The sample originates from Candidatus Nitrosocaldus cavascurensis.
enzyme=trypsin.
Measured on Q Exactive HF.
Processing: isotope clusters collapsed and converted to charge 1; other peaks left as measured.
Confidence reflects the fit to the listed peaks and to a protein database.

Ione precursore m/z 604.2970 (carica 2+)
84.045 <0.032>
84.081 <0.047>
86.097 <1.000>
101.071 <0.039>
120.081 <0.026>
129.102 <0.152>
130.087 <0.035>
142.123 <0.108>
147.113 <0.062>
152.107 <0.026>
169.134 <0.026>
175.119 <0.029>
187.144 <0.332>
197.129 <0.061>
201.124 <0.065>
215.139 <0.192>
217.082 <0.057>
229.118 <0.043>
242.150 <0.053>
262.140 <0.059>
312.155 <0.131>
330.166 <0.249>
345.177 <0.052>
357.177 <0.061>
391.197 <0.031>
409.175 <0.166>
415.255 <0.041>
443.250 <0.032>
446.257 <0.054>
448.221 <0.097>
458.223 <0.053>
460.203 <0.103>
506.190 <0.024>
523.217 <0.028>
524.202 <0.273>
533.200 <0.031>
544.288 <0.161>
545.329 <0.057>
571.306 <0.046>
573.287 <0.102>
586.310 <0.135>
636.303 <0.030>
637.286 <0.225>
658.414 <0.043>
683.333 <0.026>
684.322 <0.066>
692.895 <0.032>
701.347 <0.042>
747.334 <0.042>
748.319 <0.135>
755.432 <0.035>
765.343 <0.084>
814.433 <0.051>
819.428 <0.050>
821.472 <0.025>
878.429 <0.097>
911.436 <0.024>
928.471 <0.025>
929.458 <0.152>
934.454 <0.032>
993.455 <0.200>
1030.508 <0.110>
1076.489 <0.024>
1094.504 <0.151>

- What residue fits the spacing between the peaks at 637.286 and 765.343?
  A gap of 128.057 fits glutamine (Q), residue mass 128.059.

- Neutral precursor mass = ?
  1206.579 Da [(m/z − 1.00728) × 2].

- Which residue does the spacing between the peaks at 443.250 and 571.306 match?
  The distance between the peaks is 128.056, which fits the residue mass of glutamine (Q), 128.059.

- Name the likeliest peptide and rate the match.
  ITDLQLN[Deamidated]M[Oxidation]DK
Estimated probability: 0.98
Runners-up: none in contention

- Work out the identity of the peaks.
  {"imm. Q-NH3": 84.045, "imm. K-NH3": 84.081, "imm. L/I": 86.097, "imm. Q": 101.071, "y_1-H2O+": 129.102, "y_1-NH3+": 130.087, "y_1+": 147.113, "a_2+": 187.144, "b_2-H2O+": 197.129, "internal-DL-CO": 201.124, "b_2+": 215.139, "internal-TD": 217.082, "internal-DL": 229.118, "internal-LQ": 242.150, "y_2+": 262.140, "b_3-H2O+": 312.155, "b_3+": 330.166, "y_3-CH4SO+": 345.177, "internal-DLQ": 357.177, "y_3+": 409.175, "a_4+": 415.255, "b_4+": 443.250, "internal-TDLQ": 458.223, "y_4-CH4SO+": 460.203, "y_4-H2O+": 506.190, "y_4+": 524.202, "b_5+": 571.306, "y_5-CH4SO+": 573.287, "y_5+": 637.286, "y_6-CH4SO+": 701.347, "y_6-H2O+": 747.334, "y_6-NH3+": 748.319, "y_6+": 765.343, "y_7-CH4SO+": 814.433, "y_7+": 878.429, "y_8-CH4SO+": 929.458, "y_8+": 993.455, "y_9-CH4SO+": 1030.508, "y_9-H2O+": 1076.489, "y_9+": 1094.504}

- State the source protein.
  YNCE-like beta-propeller domain-containing protein (NCAV_0415, A0A2K5APS5), residues 211 to 220.